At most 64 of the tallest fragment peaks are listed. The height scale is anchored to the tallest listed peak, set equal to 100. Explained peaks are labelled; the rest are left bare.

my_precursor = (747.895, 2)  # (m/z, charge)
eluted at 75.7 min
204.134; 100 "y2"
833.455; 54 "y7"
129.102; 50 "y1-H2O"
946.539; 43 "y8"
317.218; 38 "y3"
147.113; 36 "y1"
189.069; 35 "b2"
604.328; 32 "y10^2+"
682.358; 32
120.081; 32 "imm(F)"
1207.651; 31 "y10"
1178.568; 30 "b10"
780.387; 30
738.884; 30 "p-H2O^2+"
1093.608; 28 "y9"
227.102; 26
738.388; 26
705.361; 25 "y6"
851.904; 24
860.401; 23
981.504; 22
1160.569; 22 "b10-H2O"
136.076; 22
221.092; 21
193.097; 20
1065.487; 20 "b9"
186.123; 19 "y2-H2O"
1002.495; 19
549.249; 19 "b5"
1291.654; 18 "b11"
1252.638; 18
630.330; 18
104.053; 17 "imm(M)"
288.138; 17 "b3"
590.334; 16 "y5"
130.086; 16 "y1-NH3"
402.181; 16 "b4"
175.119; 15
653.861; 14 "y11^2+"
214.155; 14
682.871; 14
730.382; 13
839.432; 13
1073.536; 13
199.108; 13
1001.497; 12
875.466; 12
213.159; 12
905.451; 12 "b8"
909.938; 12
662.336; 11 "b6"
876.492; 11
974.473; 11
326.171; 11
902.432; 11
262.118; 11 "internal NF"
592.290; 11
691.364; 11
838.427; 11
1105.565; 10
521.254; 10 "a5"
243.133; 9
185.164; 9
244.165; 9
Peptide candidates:
  MGVNFIKDC(cam)IIGK	0.99
Elemental formula: C66H111N17O18S2
Calculated mass: 1493.7734 Da
Matched intensity: 59%
Bonds covered: 11 of 12
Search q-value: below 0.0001
Further peaks fit a co-eluting peptide: GYLSAYFVTNTEK, charge 2, m/z 746.87; its peaks: b2 221.092, y5 592.290, y6 691.364, y7 838.427, y8 1001.497, b9 1002.495

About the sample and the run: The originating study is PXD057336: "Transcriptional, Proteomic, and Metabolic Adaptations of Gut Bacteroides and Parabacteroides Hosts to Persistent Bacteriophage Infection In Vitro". The protease here was trypsin. Instrument: Orbitrap Exploris 480 (fragmentation by HCD).